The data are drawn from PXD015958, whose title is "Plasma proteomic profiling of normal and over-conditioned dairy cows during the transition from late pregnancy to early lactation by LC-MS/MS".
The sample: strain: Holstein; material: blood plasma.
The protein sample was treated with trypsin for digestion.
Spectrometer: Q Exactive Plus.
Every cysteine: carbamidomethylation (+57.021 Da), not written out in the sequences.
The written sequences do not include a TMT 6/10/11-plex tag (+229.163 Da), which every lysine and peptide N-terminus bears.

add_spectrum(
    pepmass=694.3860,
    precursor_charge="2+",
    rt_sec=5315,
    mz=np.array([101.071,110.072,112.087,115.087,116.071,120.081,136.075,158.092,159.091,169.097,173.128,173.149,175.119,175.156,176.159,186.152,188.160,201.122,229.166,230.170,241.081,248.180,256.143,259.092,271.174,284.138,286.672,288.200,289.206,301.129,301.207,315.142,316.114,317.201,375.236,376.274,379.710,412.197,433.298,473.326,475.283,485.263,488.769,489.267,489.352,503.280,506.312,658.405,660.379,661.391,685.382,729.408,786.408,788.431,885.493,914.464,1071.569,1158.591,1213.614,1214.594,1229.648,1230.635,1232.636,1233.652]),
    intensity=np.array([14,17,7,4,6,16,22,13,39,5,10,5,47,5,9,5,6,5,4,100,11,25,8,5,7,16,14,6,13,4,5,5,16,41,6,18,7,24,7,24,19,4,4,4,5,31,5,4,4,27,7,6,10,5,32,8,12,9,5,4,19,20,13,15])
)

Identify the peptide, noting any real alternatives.
SWPWQVSLR
Confidence: almost certain

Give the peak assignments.
Q immonium at 101.071; R-17 immonium at 112.087; y1-17 at 158.092; W immonium at 159.091; y1 at 175.119; tag ion at 230.170; y2-17 at 271.174; y2 at 288.200; a1 at 289.206; b1 at 317.201; y3 at 375.236; int(PWQ) at 412.197; a2 at 475.283; b2-18 at 485.263; b2 at 503.280; p-18^2+ at 685.382; b4 at 786.408; y6 at 788.431; y7 at 885.493; b5 at 914.464; y8 at 1071.569

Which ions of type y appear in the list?
y1, y2, y3, y6, y7 and y8.

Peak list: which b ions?
b1, b2, b4 and b5.

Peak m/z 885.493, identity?
At m/z 885.493 the ion is y7, which denotes the last 7 residues (PWQVSLR), charge 1+.